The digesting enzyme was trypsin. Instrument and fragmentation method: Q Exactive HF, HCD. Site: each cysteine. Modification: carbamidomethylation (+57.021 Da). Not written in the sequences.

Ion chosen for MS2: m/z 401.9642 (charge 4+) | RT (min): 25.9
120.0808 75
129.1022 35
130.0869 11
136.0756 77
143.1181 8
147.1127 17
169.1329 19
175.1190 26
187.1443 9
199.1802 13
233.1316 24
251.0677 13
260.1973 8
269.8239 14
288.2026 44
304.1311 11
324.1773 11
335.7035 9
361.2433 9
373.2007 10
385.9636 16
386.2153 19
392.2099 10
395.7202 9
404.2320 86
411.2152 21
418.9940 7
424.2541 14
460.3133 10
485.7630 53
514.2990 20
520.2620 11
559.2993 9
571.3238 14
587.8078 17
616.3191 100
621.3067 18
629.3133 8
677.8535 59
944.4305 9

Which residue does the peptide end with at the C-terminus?
Arginine [R].

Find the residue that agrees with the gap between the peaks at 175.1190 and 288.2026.
A gap of 113.0836 fits leucine or isoleucine (L/I), residue mass 113.0841.

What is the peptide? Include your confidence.
#1 M[+15.9949]LIGGFYHRPEIR - 99%

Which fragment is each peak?
120.0808 Imm-F; 136.0756 Imm-Y; 175.1190 y1; 233.1316 a2; 269.8239 y6+++; 288.2026 y2; 324.1773 y7+++; 335.7035 y5++; 373.2007 y8+++; 385.9636 p-CH4SO++++; 386.2153 p-CH4SO++++ iso1; 392.2099 y9+++; 395.7202 y6-NH3++; 404.2320 y6++; 411.2152 y10+++; 424.2541 b5-CH4SO; 485.7630 y7++; 514.2990 y4; 520.2620 int HRPE; 559.2993 y8++; 571.3238 b6-CH4SO; 587.8078 y9++; 616.3191 y10++